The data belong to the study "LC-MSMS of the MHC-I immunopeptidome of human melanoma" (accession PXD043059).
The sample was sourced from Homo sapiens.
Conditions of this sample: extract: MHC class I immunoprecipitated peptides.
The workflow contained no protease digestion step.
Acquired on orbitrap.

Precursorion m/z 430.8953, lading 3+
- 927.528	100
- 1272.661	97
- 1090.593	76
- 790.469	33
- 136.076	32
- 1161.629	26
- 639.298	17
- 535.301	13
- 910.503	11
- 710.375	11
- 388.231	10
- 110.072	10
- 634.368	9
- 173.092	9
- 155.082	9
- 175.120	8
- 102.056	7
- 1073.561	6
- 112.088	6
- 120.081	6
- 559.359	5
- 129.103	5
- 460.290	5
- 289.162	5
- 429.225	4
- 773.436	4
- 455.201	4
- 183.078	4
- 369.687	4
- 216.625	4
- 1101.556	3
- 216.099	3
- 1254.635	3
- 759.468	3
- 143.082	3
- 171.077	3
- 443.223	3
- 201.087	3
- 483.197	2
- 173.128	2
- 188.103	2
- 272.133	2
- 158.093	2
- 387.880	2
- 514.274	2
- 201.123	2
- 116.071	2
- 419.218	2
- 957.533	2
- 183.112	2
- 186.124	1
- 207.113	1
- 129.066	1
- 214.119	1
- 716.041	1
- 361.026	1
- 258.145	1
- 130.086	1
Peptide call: EAYHRVFVNR, very high, 99%
Modified residues: none | Theoretical neutral mass: 1289.6629 Da | Precursor mass error: +0.9 ppm | Backbone bonds with an ion: 9 of 9 | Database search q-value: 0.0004 | From protein: Cytosolic purine 5'-nucleotidase (NT5C2, P49902) | Observed mass: 1289.664 Da
Matched peaks:
175.120 y(1)
289.162 y(2)
388.231 y(3)
535.301 y(4)
634.368 y(5)
790.469 y(6)
927.528 y(7)
1090.593 y(8)
1161.629 y(9)
387.880 y(9)^3
201.087 b(2)
158.093 y(1)-17
272.133 y(2)-17
773.436 y(6)-17
910.503 y(7)-17
1073.561 y(8)-17
183.078 b(2)-18
483.197 b(4)-18
639.298 b(5)-18
369.687 b(6)-18^2
443.223 b(7)-18^2
102.056 a(1)
173.092 a(2)
186.124 internal VN-28
214.119 internal VN
110.072 immonium H
112.088 immonium R-17
120.081 immonium F
136.076 immonium Y